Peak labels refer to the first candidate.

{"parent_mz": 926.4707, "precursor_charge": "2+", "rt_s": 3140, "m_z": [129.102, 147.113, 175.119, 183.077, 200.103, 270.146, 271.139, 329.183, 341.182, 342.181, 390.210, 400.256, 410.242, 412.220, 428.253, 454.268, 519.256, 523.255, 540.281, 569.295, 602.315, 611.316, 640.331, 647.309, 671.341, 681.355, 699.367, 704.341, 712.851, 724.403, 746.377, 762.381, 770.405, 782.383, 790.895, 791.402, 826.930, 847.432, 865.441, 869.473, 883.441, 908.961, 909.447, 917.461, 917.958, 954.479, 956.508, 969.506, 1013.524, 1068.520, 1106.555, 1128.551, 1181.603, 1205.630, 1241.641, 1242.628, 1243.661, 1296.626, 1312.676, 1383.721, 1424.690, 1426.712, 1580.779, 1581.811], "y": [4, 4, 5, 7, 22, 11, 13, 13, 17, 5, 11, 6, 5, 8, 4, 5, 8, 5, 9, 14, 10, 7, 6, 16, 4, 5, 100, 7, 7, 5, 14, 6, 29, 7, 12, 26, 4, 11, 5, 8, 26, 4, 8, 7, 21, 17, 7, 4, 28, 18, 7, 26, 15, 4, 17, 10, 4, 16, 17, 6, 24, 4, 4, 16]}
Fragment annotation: 175.119 y1; 390.210 y4; 519.256 y5; 647.309 y6; 746.377 y7; 883.441 y8; 954.479 y9; 1068.520 y10; 1181.603 y11; 1296.626 y12; 1424.690 y13; 712.851 y13++; 762.381 y14++; 1580.779 y15; 790.895 y15++; 847.432 y16++; 329.183 b4; 428.253 b5; 671.341 b7; 969.506 b10; 1106.555 b11; 1205.630 b12; 865.441 y8-H2O; 704.341 y13-NH3++; 782.383 y15-NH3++; 410.242 b5-H2O; 400.256 a5; 917.461 prec-H2O++; 917.958 prec-NH3++
ID: ASLGVQDLNAHVQEASGR [high]
PTMs: none
Explained intensity: 39%
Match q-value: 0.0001

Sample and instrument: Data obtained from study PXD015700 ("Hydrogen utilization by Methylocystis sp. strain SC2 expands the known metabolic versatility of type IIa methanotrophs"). Species: Methylocystis hydrogenophila. Conditions of this sample: strain: SC2; material: cells. Protease: trypsin. MS/MS acquired on Q Exactive.